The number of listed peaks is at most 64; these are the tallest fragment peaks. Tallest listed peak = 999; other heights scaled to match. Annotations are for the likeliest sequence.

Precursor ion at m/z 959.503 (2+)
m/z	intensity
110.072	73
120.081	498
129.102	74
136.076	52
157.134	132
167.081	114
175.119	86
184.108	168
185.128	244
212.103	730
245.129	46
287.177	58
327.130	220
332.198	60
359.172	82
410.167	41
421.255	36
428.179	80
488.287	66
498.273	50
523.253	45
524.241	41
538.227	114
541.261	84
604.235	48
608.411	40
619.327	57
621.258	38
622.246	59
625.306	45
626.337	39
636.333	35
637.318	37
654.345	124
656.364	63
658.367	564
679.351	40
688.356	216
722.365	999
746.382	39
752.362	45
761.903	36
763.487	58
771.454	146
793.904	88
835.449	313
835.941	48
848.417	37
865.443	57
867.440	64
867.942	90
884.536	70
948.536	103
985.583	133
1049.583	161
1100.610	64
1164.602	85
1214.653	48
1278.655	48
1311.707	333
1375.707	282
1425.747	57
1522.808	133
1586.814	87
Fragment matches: y_6 722.365; internal PN 212.103; y_6-CH4SO 658.367; Imm-F 120.081; y_12-CH4SO 1311.707; y_7 835.449; y_12 1375.707; b_2 185.128; internal PND 327.130; y_12++ 688.356; internal PN-CO 184.108; y_9 1049.583; y_7-CH4SO 771.454; y_14-CH4SO 1522.808; y_9-CH4SO 985.583; a_2 157.134; internal PNDTLL 654.345; internal PNPND 538.227; y_8 948.536; y_15++ isotope 867.942; y_14++ 793.904; y_14 1586.814; y_1 175.119; y_10 1164.602; internal PNDTL 541.261; internal FPN 359.172; internal PNDT 428.179; y_8-CH4SO 884.536; y_10-CH4SO 1100.610; y_15++ 867.440; b_3 332.198; y_13-CH4SO 1425.747; y_11 1278.655; y_11-CH4SO 1214.653; internal FP 245.129; y_5 625.306; y_12-H2O++ 679.351; y_3 421.255; y_14-CH4SO++ 761.903
Putative peptide: ALFPNPNDTLLPGM[Oxidation]FVR
ID confidence: 99%
Other possibilities: nothing close
Modifications: oxidation on M14 | Calculated monoisotopic mass: 1916.9819 Da | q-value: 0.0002 | Measured neutral mass: 1916.991 Da

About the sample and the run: Peptides were generated by digestion with trypsin. The instrument in this experiment was Q Exactive; ions were fragmented by HCD.